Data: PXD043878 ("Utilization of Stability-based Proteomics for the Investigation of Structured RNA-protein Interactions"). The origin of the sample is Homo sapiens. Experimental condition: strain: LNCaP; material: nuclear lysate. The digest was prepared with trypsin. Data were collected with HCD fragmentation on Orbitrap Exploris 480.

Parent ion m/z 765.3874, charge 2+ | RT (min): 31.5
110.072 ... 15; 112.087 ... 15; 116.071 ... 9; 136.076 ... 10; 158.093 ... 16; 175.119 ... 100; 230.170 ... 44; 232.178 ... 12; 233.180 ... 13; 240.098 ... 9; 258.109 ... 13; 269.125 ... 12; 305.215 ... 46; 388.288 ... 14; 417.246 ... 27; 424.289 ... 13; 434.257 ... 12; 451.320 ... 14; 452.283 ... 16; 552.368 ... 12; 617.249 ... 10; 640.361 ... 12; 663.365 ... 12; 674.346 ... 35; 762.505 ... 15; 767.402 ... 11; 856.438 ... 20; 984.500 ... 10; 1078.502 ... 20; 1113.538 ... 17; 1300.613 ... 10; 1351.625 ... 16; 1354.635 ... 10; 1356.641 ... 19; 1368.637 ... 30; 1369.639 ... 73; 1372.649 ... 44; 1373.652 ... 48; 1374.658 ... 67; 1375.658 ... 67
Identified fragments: 175.12 y1+ | 417.25 y3+ | 674.35 y5+ | 1078.50 y9+ | 452.28 b1+ | 640.36 b3+ | 856.44 b5+ | 984.50 b6+ | 1113.54 b7+ | 158.09 y1-NH3+ | 424.29 a1+ | 112.09 R-NH3 immonium | 305.22 whole tag
Peptide candidates:
- [TMTpro]-FTSSEQELER (confidence 99%)
Mods: a TMTpro tag on the N-terminus; Precursor mass error: -6.0 ppm; Share of listed intensity explained: 36%; Protein match: Kinectin (KTN1, Q86UP2); Residues: 1182-1191; Termini: one end was not made by the enzyme; Order not shown by the fragments: T2-S3, S4-E5, L8-E9